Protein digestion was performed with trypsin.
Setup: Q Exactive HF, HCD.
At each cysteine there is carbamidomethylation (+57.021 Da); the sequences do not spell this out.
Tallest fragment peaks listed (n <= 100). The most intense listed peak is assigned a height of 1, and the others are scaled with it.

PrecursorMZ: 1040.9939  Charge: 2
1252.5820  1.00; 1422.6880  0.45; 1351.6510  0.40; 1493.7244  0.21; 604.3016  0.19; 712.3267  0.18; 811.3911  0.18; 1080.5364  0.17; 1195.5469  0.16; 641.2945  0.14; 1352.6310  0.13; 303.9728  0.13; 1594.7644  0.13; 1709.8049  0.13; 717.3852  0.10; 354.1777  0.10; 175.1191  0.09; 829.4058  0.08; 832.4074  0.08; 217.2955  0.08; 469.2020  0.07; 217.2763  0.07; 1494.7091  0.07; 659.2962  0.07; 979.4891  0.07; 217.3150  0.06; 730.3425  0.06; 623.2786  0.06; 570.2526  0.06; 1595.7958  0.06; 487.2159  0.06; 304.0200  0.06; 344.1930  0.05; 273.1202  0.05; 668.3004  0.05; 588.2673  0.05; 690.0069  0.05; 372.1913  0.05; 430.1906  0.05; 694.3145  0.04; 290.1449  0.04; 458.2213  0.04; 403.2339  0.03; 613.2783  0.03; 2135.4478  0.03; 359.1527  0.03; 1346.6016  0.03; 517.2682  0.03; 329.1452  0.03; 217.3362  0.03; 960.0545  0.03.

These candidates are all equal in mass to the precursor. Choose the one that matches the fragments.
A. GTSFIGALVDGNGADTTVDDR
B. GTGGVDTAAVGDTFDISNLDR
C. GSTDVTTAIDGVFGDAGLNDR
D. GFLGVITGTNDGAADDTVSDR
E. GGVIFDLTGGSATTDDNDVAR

Answer: B
The b and y ion matches total 2 for A, 23 for B, 4 for C, 2 for D and 1 for E.

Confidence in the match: 99%
Peak annotations:
175.1191 → y1
273.1202 → b4
290.1449 → y2
329.1452 → internal GGVD
344.1930 → a5
354.1777 → b5-H2O
372.1913 → b5
403.2339 → y3
430.1906 → internal DISN
469.2020 → b6-H2O
487.2159 → b6
517.2682 → y4
570.2526 → b7-H2O
588.2673 → b7
604.3016 → y5
641.2945 → b8-H2O
659.2962 → b8
712.3267 → b9-H2O
717.3852 → y6
730.3425 → b9
811.3911 → b10-H2O
829.4058 → b10
832.4074 → y7
979.4891 → y8
1080.5364 → y9
1195.5469 → y10
1252.5820 → y11
1346.6016 → b15-H2O
1351.6510 → y12
1422.6880 → y13
1493.7244 → y14
1594.7644 → y15
1709.8049 → y16